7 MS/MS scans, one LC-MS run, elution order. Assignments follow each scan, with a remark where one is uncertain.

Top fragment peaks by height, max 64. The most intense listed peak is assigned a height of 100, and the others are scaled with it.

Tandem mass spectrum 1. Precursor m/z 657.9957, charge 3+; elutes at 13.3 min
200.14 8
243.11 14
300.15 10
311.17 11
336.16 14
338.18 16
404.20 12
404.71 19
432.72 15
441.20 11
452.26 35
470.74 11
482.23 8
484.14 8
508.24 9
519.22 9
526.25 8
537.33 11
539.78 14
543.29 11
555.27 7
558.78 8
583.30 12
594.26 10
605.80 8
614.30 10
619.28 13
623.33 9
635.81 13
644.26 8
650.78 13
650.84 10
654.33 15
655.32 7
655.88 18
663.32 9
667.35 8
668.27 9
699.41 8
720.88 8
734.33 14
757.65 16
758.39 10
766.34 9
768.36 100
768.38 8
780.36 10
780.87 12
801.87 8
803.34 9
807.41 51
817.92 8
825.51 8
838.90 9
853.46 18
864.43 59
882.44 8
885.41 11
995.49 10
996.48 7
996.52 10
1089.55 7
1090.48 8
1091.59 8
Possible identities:
1) LHSTSQNINLGPSGNPHAK (99%)
Explained intensity: 42%
Assigned peaks: b7 768.36; y9 864.43; y8 807.41; y4 452.26; b3 338.18; b6 654.33; y9++ 432.72; int. QN 243.11; b11++ 583.30; y13-H2O++ 650.84; y15-H2O++ 758.39; b9 995.49; y6 623.33; b5 526.25; y16++ 817.92

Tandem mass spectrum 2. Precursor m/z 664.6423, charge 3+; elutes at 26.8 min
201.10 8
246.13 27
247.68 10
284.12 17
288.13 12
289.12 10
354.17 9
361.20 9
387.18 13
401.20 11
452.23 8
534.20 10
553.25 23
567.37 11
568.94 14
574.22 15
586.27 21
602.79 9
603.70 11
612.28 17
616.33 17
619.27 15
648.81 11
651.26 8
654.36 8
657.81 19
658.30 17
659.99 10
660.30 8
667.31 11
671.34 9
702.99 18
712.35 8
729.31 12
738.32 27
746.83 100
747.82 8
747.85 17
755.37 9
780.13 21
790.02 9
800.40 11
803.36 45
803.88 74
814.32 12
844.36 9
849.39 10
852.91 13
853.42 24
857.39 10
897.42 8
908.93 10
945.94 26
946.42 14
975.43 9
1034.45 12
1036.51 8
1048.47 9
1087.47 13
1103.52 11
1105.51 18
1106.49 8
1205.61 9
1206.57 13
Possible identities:
1) TGEVIC(+57.02)QVAEGDKEDVDK (90%)
Explained intensity: 39%
Assigned peaks: y13++ 746.83; y14++ 803.36; y13-NH3++ 738.32; y17++ 945.94; y15++ isotope 853.42; y10++ 553.25; y12-H2O++ 657.81; y10 1105.51; y12-NH3++ 658.30; y15+++ 568.94; y15++ 852.91; b4 387.18; y9 1034.45; b16-NH3++ 857.39; y16-NH3++ 908.93; y11++ 602.79; b6 660.30

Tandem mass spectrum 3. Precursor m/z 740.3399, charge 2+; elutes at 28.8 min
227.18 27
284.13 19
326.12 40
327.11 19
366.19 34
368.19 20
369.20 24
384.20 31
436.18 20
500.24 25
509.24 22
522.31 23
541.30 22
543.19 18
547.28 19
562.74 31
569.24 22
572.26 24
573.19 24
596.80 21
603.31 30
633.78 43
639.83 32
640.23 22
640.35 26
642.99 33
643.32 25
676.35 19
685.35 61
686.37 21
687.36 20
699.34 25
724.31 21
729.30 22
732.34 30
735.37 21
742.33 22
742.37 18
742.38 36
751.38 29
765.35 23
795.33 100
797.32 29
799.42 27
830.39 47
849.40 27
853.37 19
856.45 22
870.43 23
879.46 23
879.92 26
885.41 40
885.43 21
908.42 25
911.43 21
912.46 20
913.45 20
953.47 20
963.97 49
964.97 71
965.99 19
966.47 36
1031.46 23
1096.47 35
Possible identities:
1) HFVGMLPEKDC(+47.98)R (40%)
Assigned peaks: y6 795.33; b6 685.35; y2 326.12; y9 1096.47; b3-H2O 366.19; b3 384.20; y7 908.42; b5 572.26; y4 569.24

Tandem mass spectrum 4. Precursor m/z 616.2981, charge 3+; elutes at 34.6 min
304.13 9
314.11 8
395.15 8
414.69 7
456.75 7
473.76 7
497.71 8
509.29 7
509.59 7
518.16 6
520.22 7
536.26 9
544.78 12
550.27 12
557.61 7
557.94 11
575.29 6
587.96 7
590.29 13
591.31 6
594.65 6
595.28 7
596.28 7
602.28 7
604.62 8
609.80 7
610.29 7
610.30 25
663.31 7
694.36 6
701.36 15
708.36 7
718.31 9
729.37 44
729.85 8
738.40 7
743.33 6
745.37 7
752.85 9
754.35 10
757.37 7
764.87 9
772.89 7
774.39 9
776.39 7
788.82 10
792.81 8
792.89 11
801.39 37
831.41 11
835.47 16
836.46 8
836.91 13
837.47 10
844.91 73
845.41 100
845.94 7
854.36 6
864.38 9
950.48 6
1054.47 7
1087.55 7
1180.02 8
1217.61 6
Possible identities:
1) SASGSGALEHDPSSIYLR (99%)
Explained intensity: 46%
Assigned peaks: y16++ isotope 845.41; y16++ 844.91; y13++ 729.37; y15++ 801.39; precursor-H2O+++ 610.30; y7 835.47; b17++ 836.91; y15-NH3++ 792.89; b11-H2O++ 497.71; y6 738.40; y14++ 772.89; y9 1087.55; y8 950.48

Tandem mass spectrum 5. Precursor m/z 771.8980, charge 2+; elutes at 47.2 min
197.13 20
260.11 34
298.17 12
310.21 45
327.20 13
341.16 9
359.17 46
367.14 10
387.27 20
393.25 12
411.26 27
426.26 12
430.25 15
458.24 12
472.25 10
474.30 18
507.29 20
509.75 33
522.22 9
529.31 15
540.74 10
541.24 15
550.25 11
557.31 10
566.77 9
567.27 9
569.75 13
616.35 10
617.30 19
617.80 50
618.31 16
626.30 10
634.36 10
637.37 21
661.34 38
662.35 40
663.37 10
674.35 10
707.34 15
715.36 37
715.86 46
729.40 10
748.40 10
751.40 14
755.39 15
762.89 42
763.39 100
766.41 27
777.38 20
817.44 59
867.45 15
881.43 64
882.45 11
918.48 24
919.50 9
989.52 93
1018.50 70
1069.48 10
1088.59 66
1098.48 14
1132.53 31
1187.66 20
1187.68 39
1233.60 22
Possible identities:
1) (+26.02)-IGITNHDEYSLVR (65%)
Assigned peaks: precursor-NH3++ 763.39; y8 1018.50; y7 881.43; b3 310.21; precursor-H2O++ 762.89; b6 662.35; y8++ 509.75; y9 1132.53; y6 766.41; b4 411.26; y10 1233.60; y5 637.37; b2 197.13; y3 387.27; b5-H2O 507.29; b7 777.38; y10++ 617.30; y4 474.30; b10-H2O++ 569.75; b4-H2O 393.25; b9 1069.48; int. NHD 367.14; y6-H2O 748.40; b11-H2O++ 626.30; y9++ isotope 567.27; y9++ 566.77

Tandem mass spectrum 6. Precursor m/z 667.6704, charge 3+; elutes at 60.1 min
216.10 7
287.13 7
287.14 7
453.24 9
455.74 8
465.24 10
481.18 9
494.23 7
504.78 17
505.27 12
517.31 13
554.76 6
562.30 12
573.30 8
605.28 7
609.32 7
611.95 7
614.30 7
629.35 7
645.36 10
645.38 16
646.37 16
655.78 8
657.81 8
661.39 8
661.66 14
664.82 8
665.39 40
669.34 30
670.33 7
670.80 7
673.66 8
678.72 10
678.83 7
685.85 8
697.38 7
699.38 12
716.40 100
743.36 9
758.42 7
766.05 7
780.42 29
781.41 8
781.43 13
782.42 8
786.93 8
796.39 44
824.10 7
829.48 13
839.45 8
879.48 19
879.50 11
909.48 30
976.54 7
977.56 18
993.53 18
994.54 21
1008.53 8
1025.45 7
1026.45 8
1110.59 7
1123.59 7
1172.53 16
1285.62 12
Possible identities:
1) DLSSHQLN(+0.98)EFLAQTLQR (60%)
2) DLSSHQ(+0.98)LNEFLAQTLQR (15%)
Assigned peaks (best match): y6 716.40; b10 1172.53; precursor-H2O+++ 661.66; y4 517.31; y7 829.48; b11 1285.62; y6-NH3 699.38; y5 645.36; b9 isotope 1026.45; b12++ 678.83; int. HQLN(+0.98) 494.23; y8 976.54; b9 1025.45

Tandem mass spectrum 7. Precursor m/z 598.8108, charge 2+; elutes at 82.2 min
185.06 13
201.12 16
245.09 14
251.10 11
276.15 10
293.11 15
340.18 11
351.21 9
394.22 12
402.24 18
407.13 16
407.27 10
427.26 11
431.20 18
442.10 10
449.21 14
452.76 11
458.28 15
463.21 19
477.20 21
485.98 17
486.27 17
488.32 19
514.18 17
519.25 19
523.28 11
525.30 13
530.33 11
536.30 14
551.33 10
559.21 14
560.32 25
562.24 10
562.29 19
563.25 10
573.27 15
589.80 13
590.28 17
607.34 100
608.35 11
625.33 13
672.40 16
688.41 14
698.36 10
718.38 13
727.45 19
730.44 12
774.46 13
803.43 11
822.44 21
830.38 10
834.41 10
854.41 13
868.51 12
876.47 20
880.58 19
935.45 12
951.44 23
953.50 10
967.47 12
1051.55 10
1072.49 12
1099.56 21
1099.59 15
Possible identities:
1) VN(+0.98)DFLAEIFK (50%)
Assigned peaks: y5 607.34; b4 477.20; b5 590.28; y4 536.30; precursor-H2O++ 589.80; y3 407.27

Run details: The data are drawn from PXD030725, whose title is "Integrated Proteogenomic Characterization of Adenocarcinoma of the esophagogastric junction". Sample: Homo sapiens. Sample conditions: material: esophagogastric junction tissue. The peptides result from digestion with trypsin. Instrument used: autoflex.